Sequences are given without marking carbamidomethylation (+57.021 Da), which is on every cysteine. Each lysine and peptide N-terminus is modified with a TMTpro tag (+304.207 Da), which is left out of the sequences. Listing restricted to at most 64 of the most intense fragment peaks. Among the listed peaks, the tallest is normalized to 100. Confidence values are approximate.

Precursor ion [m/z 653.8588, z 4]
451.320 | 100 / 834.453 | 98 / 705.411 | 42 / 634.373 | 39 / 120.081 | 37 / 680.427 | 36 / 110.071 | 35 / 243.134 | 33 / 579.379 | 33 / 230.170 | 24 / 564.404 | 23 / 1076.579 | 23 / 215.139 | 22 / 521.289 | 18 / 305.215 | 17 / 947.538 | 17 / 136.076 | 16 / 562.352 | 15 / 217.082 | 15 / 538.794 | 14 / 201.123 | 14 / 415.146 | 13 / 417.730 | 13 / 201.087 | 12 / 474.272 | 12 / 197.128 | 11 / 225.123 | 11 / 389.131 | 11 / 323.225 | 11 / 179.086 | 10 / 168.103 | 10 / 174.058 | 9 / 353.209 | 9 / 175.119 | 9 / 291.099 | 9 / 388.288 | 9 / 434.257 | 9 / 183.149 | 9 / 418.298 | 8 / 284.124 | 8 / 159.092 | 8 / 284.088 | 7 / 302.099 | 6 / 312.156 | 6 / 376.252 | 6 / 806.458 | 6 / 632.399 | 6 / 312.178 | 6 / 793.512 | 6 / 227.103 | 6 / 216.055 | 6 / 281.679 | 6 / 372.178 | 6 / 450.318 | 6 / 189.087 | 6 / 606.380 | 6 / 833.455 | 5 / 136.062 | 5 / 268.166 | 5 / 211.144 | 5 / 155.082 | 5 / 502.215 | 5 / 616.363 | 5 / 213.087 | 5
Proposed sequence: ESLAELELELSEGDITQK - firm, 99%
Mods: only the fixed ones
Calculated monoisotopic mass: 2611.4089 Da
Intensity explained: 65%
Source protein: Disco-interacting protein 2 homolog A (DIP2A, Q14689)
Taxon: Homo sapiens
Precursor neutral mass: 2611.406 Da
Order taken from the database: L8-D14
What each peak is: y1 (451.32), y2 (579.38), y3 (680.43), y4 (793.51), y12(2+) (833.46), b1 (434.26), b2 (521.29), b3 (634.37), b4 (705.41), b5 (834.45), b6 (947.54), b7 (1076.58), y2-NH3 (562.35), y2-NH3(2+) (281.68), y7-H2O(2+) (538.79), b3-H2O (616.36), a3 (606.38), a5 (806.46), int SE-CO (189.09), int IT-H2O (197.13), int AE (201.09), int SL (201.12), int IT (215.14), int SE (217.08), int EL-H2O (225.12), int EL (243.13), int EGD-H2O (284.09), int EGD (302.10), int ELE (372.18), int SEGD (389.13), intact tag (305.22)

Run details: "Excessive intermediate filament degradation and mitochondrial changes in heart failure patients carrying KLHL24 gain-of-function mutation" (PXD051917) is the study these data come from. Material from Homo sapiens was analysed. The peptides result from digestion with trypsin. Setup: Orbitrap Exploris 480, HCD.